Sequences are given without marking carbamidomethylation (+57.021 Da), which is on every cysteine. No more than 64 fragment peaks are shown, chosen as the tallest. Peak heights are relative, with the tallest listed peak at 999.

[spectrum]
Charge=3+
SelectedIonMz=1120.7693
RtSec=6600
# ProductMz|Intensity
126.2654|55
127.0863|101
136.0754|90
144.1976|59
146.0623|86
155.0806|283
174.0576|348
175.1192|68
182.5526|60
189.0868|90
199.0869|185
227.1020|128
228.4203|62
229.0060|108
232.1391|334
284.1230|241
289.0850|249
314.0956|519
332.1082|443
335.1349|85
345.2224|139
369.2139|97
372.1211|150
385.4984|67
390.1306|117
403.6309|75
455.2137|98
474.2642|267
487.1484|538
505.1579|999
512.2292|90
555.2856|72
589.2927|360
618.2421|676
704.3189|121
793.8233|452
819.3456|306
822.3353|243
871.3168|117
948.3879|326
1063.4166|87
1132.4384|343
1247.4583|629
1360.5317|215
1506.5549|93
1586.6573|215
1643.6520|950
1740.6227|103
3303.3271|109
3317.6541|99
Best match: [Acetyl]-MDTDLYDEFGNYIGPELDS[Phospho]DEDDDELGR
Posterior probability: 99%
Monoisotopic mass: 3359.2861 Da | Error: -0.0 ppm | Matched intensity: 89% | Backbone bonds with an ion: 16 of 27 | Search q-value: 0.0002 | Source protein: 116 kDa U5 small nuclear ribonucleoprotein component (EFTUD2, Q15029) | Residues: 1-28 | Neutral mass: 3359.286 Da | Order not fixed by the main ion series: Y6-Y12, G14-S19
Assigned peaks: internal GP-CO 127.0863, immonium Y 136.0754, a1 146.0623, internal GP 155.0806, b1 174.0576, y1 175.1192, internal PE 227.1020, y2 232.1391, internal GPE 284.1230, b2 289.0850, internal DTD-H2O 314.0956, internal DTD 332.1082, internal GNY 335.1349, y3 345.2224, b3-H2O 372.1211, b3 390.1306, internal PELD 455.2137, y4 474.2642, b4-H2O 487.1484, b4 505.1579, y5 589.2927, b5 618.2421, y6 704.3189, y14-H3PO4(2+) 793.8233, y7 819.3456, y15-H3PO4(2+) 822.3353, y15(2+) 871.3168, y8 948.3879, y9 1063.4166, y10-H3PO4 1132.4384, y11-H3PO4 1247.4583, y12-H3PO4 1360.5317, b12 1506.5549, y14-H3PO4 1586.6573, y15-H3PO4 1643.6520

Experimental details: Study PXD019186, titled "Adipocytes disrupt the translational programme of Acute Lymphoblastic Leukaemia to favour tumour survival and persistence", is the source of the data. The sample was prepared from Homo sapiens. Recorded for this sample: strain: Nalm-6; material: leukaemia cells isolated from co-culture; health: acute lymphoblastic leukaemia; medium: RPMI 1640 with 10% FBS; extract: phosphopeptides (TiO2 enrichment). The digest was prepared with trypsin. MS instrument: Q Exactive.